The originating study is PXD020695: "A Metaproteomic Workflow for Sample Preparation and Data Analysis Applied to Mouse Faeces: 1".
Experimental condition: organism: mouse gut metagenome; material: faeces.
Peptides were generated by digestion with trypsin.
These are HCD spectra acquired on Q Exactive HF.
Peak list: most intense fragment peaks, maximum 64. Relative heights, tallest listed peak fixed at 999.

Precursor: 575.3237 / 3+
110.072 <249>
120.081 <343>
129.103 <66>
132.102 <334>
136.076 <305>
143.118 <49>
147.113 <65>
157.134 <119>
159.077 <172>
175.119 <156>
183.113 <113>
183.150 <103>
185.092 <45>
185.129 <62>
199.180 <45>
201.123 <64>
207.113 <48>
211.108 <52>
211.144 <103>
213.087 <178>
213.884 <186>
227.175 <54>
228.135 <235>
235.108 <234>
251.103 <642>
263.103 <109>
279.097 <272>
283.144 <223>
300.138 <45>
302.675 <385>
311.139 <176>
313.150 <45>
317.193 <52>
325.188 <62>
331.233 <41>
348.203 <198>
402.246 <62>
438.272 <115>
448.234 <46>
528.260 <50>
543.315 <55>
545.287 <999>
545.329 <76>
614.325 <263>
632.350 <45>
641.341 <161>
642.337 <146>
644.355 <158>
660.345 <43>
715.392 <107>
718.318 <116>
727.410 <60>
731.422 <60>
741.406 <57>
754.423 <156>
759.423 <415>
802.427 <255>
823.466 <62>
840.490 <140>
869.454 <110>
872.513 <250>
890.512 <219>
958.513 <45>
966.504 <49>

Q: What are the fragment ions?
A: 175.119 [y(1)]; 211.108 [b(2)-NH3]; 228.135 [b(2)]; 300.138 [int. PMA]; 317.193 [y(3)]; 325.188 [b(3)]; 438.272 [b(4)]; 448.234 [y(4)]; 528.260 [y(5)-NH3]; 545.287 [y(5)]; 644.355 [y(6)]; 715.392 [y(7)]; 802.427 [y(8)]; 823.466 [b(9)]; 958.513 [y(10)]

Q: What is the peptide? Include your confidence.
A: INPLIGSAGVSAVPMAAR
How sure: 99%

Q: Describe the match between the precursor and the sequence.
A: The mass error is +2.4 ppm, as the calculated m/z is 575.3223.

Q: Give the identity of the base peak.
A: m/z 545.287: y(5), the last 5 residues (PMAAR), charge 1+.